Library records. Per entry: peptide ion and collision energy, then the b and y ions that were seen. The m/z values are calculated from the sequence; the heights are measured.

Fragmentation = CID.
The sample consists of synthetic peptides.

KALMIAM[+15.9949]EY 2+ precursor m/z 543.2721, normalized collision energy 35
182.08	9	y1
200.14	1	b2
279.18	1	b5++
311.12	8	y2
313.22	7	b3
314.70	1	b6++
388.21	2	b7++
444.26	26	b4
452.74	9	b8++
458.16	15	y3
529.20	78	y4
557.35	100	b5
628.39	17	b6
642.28	20	y5
773.32	12	y6
775.42	25	b7
886.40	2	y7
904.46	32	b8
957.44	1	y8

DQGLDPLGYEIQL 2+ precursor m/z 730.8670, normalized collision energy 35
244.09	9	b2
260.16	24	y2
301.11	14	b3
373.24	14	y3
414.20	28	b4
502.29	29	y4
529.23	56	b5
626.28	4	b6
665.35	100	y5
722.37	41	y6
739.36	31	b7
796.38	18	b8
835.46	2	y7
932.51	46	y8
959.45	91	b9
1047.54	35	y9
1088.49	76	b10
1160.62	2	y10
1201.57	68	b11
1217.64	9	y11
1329.63	9	b12
1345.70	1	y12

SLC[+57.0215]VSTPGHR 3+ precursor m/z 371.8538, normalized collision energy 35
156.59	1	y2++
175.12	7	y1
185.10	1	y3++
201.12	55	b2
233.63	65	y4++
284.15	9	y5++
312.18	4	y2
327.67	19	y6++
361.15	15	b3
369.20	1	y3
377.20	7	y7++
460.22	7	b4
466.25	100	y4
470.22	1	b9++
513.76	7	y9++
547.25	2	b5
567.30	5	y5
648.30	2	b6
654.33	20	y6
745.35	1	b7
753.40	1	y7

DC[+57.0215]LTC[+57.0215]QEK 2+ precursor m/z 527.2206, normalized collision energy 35
276.06	48	b2
276.16	48	y2
389.15	17	b3
404.21	7	y3
469.71	15	y7++
490.20	15	b4
564.24	37	y4
650.23	2	b5
665.29	100	y5
778.29	95	b6
778.38	95	y6
907.33	23	b7
938.41	1	y7

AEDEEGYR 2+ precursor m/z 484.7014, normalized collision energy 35
175.12	20	y1
201.09	31	b2
316.11	9	b3
327.15	6	y5++
338.18	5	y2
384.66	19	y6++
395.20	24	y3
445.16	31	b4
524.25	23	y4
574.20	9	b5
631.22	1	b6
653.29	17	y5
768.32	100	y6